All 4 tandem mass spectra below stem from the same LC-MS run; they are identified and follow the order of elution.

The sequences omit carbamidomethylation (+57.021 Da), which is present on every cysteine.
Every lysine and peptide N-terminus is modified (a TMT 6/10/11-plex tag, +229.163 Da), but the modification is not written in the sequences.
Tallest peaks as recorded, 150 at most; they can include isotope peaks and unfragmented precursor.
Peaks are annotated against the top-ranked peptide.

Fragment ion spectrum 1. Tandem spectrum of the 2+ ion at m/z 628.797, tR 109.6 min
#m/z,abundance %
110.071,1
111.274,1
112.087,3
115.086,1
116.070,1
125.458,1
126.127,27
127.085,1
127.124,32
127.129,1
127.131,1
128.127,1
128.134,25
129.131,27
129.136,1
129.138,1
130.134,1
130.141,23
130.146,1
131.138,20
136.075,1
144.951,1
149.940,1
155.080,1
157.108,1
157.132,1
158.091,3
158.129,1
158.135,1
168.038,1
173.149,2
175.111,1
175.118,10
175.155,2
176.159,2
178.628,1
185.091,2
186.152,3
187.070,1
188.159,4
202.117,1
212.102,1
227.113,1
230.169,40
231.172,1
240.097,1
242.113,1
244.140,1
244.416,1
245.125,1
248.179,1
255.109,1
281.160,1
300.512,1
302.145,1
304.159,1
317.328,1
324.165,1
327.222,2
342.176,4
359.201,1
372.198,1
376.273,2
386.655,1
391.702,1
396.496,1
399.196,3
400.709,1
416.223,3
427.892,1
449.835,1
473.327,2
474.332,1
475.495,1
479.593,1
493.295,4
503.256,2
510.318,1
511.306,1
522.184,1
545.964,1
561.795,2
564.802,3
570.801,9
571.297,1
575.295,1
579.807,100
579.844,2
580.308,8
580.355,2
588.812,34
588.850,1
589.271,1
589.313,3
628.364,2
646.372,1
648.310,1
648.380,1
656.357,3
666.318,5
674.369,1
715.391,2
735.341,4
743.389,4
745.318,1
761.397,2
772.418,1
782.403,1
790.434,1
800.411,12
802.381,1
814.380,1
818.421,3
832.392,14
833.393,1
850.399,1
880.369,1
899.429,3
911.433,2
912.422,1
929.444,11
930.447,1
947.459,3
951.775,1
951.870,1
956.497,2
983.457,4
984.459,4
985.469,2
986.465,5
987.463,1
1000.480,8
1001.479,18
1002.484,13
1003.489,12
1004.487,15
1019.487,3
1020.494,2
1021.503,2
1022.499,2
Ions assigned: [(175.118, "y1+"), (359.201, "y3+"), (416.223, "y4+"), (503.256, "y5+"), (666.318, "y6+"), (327.222, "b1+"), (157.108, "y1-H2O+"), (158.091, "y1-NH3+"), (244.140, "y2-H2O+"), (245.125, "y2-NH3+"), (342.176, "y3-NH3+"), (399.196, "y4-NH3+"), (648.310, "y6-H2O+"), (735.341, "y7-H3PO4+"), (832.392, "y8-H3PO4+"), (493.295, "b3-H3PO4+"), (656.357, "b4-H3PO4+"), (743.389, "b5-H3PO4+"), (800.411, "b6-H3PO4+"), (880.369, "b6-H2O+"), (579.807, "p-H3PO4++"), (127.085, "int. GP-CO"), (155.080, "int. GP"), (185.091, "int. PS"), (242.113, "int. SGP"), (112.087, "immonium R-NH3"), (136.075, "immonium Y"), (230.169, "intact tag"), (126.127, "reporter"), (127.124, "reporter"), (127.129, "reporter"), (127.131, "reporter"), (128.127, "reporter"), (128.134, "reporter"), (129.131, "reporter"), (129.136, "reporter"), (129.138, "reporter"), (130.134, "reporter"), (130.141, "reporter"), (130.146, "reporter"), (131.138, "reporter"), (231.172, "intact tag M+1"), (580.308, "p-H3PO4++ M+1"), (833.393, "y8-H3PO4+ M+1")]
Peptide candidates:
1) PPS[Phospho]YSGPSR [0.99]
Mods: phosphorylation on S3; Formula: C49[13C]4H83N13[15N]O19P; Protein: Kinesin motor domain-containing protein (CHLRE_13g586500v5, A0A2K3D0S0); Organism: Chlamydomonas reinhardtii

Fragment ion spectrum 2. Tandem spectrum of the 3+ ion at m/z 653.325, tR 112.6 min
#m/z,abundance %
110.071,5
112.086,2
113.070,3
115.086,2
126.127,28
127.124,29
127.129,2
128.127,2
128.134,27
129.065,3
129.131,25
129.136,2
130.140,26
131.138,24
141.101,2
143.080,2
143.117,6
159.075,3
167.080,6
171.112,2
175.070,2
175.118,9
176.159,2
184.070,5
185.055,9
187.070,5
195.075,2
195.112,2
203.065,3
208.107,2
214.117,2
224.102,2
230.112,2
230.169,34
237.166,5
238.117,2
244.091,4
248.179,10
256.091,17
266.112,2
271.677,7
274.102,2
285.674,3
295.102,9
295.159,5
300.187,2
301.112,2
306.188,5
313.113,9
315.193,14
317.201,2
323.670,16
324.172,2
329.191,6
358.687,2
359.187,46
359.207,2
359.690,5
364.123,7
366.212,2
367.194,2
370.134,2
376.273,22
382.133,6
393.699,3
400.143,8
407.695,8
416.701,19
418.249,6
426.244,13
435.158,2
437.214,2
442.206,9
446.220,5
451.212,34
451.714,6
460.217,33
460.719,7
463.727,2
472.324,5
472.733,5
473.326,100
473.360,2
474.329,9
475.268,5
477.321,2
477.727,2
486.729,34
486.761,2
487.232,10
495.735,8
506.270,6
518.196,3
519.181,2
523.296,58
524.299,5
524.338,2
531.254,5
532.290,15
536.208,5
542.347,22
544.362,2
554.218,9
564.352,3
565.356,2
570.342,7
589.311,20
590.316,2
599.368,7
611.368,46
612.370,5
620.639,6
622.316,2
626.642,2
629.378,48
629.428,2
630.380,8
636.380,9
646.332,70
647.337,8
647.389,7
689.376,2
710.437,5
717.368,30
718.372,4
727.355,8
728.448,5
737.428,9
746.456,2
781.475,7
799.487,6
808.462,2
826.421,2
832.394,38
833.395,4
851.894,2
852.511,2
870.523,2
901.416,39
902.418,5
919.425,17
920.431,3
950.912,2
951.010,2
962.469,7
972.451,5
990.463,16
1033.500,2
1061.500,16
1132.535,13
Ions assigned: [(376.273, "y1+"), (473.326, "y2+"), (237.166, "y2++"), (727.355, "y4+"), (826.421, "y5+"), (317.201, "b1+"), (418.249, "b2+"), (475.268, "b3+"), (532.290, "b4+"), (589.311, "b5+"), (646.332, "b6+"), (717.368, "b7+"), (832.394, "b8+"), (919.425, "b9+"), (990.463, "b10+"), (1061.500, "b11+"), (1132.535, "b12+"), (542.347, "y3-H3PO4+"), (622.316, "y3-H2O+"), (271.677, "y3-H3PO4++"), (629.378, "y4-H3PO4+"), (315.193, "y4-H3PO4++"), (728.448, "y5-H3PO4+"), (799.487, "y6-H3PO4+"), (870.523, "y7-H3PO4+"), (901.416, "b9-H2O+"), (972.451, "b10-H2O+"), (689.376, "a7+"), (962.469, "a10+"), (1033.500, "a11+"), (115.086, "int. AA-CO"), (129.065, "int. GA"), (143.080, "int. AA"), (143.117, "int. AV-CO"), (159.075, "int. TG"), (171.112, "int. AV"), (175.070, "int. DS-CO"), (185.055, "int. DS-H2O"), (187.070, "int. AD"), (203.065, "int. DS"), (214.117, "int. AAA"), (230.112, "int. SAA"), (244.091, "int. GAD"), (256.091, "int. ADS-H2O"), (274.102, "int. ADS"), (301.112, "int. GGAD"), (230.169, "intact tag"), (126.127, "reporter"), (127.124, "reporter"), (127.129, "reporter"), (128.127, "reporter"), (128.134, "reporter"), (129.131, "reporter"), (129.136, "reporter"), (130.140, "reporter"), (131.138, "reporter"), (474.329, "y2+ M+1"), (590.316, "b5+ M+1"), (630.380, "y4-H3PO4+ M+1"), (647.337, "b6+ M+1"), (718.372, "b7+ M+1"), (833.395, "b8+ M+1"), (902.418, "b9-H2O+ M+1"), (920.431, "b9+ M+1")]
Peptide candidates:
1) STGGGGADSAAAVSS[Phospho]PK [0.99]
Mods: phosphorylation on S15; Formula: C72[13C]8H135N20[15N]2O32P; Protein: Uncharacterized protein (CHLRE_03g176600v5, A0A2K3DXH3); Organism: Chlamydomonas reinhardtii

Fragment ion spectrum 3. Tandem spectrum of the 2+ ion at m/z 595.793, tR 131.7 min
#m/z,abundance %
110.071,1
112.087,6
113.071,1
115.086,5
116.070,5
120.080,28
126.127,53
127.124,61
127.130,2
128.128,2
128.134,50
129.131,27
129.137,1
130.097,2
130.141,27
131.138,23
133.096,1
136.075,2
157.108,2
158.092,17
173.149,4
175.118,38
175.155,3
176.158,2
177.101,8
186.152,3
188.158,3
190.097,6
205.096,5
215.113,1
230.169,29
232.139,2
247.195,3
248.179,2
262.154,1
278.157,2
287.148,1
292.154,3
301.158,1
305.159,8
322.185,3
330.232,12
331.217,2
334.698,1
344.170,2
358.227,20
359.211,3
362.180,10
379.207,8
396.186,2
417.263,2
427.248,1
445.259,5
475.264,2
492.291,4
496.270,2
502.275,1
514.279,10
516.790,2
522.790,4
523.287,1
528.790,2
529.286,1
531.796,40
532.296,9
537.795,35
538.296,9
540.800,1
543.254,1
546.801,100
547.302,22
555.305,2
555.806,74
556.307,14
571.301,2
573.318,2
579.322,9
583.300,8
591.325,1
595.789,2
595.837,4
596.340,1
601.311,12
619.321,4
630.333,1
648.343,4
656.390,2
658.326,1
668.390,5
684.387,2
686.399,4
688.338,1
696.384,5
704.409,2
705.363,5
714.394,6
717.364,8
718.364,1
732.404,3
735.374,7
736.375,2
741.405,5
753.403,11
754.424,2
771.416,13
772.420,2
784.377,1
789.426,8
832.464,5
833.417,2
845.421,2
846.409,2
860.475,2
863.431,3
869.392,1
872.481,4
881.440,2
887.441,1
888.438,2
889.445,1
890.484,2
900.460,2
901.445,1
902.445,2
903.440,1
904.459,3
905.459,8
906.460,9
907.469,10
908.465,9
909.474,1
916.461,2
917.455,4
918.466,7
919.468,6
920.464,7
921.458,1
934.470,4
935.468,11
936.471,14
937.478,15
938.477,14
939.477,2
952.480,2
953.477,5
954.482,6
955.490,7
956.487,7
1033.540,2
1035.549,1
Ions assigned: [(175.118, "y1+"), (322.185, "y2+"), (379.207, "y3+"), (492.291, "y4+"), (579.322, "y5+"), (358.227, "b1+"), (445.259, "b2+"), (869.392, "b6+"), (157.108, "y1-H2O+"), (158.092, "y1-NH3+"), (305.159, "y2-NH3+"), (362.180, "y3-NH3+"), (475.264, "y4-NH3+"), (648.343, "y6-H3PO4+"), (735.374, "y7-H3PO4+"), (427.248, "b2-H2O+"), (514.279, "b3-H3PO4+"), (601.311, "b4-H3PO4+"), (714.394, "b5-H3PO4+"), (771.416, "b6-H3PO4+"), (330.232, "a1+"), (417.263, "a2+"), (546.801, "p-H3PO4++"), (595.789, "p++"), (112.087, "immonium R-NH3"), (120.080, "immonium F"), (230.169, "intact tag"), (126.127, "reporter"), (127.124, "reporter"), (127.130, "reporter"), (128.128, "reporter"), (128.134, "reporter"), (129.131, "reporter"), (129.137, "reporter"), (130.141, "reporter"), (131.138, "reporter"), (547.302, "p-H3PO4++ M+1"), (736.375, "y7-H3PO4+ M+1"), (772.420, "b6-H3PO4+ M+1")]
Peptide candidates:
1) QSS[Phospho]SLGFR [0.95]
Mods: phosphorylation on S3; Formula: C45[13C]4H81N13[15N]O18P; Protein: Calponin-homology (CH) domain-containing protein (CHLRE_17g704300v5, A0A2K3CP55); Organism: Chlamydomonas reinhardtii

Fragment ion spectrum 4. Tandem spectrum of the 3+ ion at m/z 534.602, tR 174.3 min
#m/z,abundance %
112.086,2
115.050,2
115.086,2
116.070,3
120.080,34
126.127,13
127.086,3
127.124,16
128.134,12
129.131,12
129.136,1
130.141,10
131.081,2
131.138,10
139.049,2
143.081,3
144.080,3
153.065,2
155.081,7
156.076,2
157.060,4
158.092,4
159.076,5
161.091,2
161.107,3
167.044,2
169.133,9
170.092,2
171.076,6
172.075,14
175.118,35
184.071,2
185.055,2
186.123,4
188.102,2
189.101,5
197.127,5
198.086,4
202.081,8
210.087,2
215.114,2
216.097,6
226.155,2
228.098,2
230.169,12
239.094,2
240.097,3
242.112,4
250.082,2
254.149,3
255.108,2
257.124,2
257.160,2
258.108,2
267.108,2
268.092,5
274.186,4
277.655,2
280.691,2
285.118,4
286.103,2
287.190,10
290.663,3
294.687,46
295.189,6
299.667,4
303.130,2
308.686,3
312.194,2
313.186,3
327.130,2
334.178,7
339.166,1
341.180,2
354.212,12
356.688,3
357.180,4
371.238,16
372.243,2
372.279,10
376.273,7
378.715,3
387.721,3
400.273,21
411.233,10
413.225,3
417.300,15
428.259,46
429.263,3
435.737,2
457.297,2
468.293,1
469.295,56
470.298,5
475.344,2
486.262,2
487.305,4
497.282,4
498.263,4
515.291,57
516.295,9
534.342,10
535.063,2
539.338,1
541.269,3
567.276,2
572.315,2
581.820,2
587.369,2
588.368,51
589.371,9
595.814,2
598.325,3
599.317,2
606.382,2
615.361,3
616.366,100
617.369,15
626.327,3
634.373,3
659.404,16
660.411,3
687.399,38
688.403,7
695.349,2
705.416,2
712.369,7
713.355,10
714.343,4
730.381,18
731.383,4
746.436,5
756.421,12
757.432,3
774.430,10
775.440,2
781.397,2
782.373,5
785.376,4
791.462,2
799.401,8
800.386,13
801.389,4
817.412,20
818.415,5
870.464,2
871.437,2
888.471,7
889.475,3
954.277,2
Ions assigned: [(175.118, "y1+"), (274.186, "y2+"), (371.238, "y3+"), (186.123, "y3++"), (428.259, "y4+"), (515.291, "y5+"), (730.381, "y7+"), (817.412, "y8+"), (287.190, "b1+"), (400.273, "b2+"), (567.276, "b3+"), (714.343, "b4+"), (785.376, "b5+"), (158.092, "y1-NH3+"), (257.160, "y2-NH3+"), (354.212, "y3-NH3+"), (411.233, "y4-NH3+"), (497.282, "y5-H2O+"), (498.263, "y5-NH3+"), (598.325, "y6-H2O+"), (599.317, "y6-NH3+"), (299.667, "y6-H2O++"), (712.369, "y7-H2O+"), (713.355, "y7-NH3+"), (356.688, "y7-H2O++"), (357.180, "y7-NH3++"), (799.401, "y8-H2O+"), (800.386, "y8-NH3+"), (469.295, "b3-H3PO4+"), (616.366, "b4-H3PO4+"), (687.399, "b5-H3PO4+"), (774.430, "b6-H3PO4+"), (888.471, "b7-H3PO4+"), (372.279, "a2+"), (801.389, "p++"), (127.086, "int. GP-CO"), (131.081, "int. AS-CO"), (155.081, "int. GP"), (159.076, "int. AS"), (169.133, "int. PV-CO"), (184.071, "int. SN-H2O"), (188.102, "int. NT-CO"), (197.127, "int. PV"), (198.086, "int. NT-H2O"), (202.081, "int. SN"), (216.097, "int. NT"), (242.112, "int. SGP"), (254.149, "int. GPV"), (285.118, "int. SNT-H2O"), (303.130, "int. SNT"), (341.180, "int. SGPV"), (112.086, "immonium R-NH3"), (120.080, "immonium F"), (230.169, "intact tag"), (126.127, "reporter"), (127.124, "reporter"), (128.134, "reporter"), (129.131, "reporter"), (129.136, "reporter"), (130.141, "reporter"), (131.138, "reporter"), (372.243, "y3+ M+1"), (429.263, "y4+ M+1"), (470.298, "b3-H3PO4+ M+1"), (516.295, "y5+ M+1"), (617.369, "b4-H3PO4+ M+1"), (688.403, "b5-H3PO4+ M+1"), (731.383, "y7+ M+1"), (818.415, "y8+ M+1"), (889.475, "b7-H3PO4+ M+1")]
Peptide candidates:
1) GLS[Phospho]FASNTSGPVR [0.99]
Mods: phosphorylation on S3; Formula: C63[13C]4H110N18[15N]O24P; Protein: Uncharacterized protein (CHLRE_06g308650v5, A0A2K3DRI4); Organism: Chlamydomonas reinhardtii

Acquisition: This one is from Chlamydomonas reinhardtii. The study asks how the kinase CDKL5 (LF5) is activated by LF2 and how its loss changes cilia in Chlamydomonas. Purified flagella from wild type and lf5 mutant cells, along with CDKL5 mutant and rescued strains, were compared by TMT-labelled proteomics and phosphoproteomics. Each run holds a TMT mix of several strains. Enzyme: trypsin. Peptides were fragmented with HCD.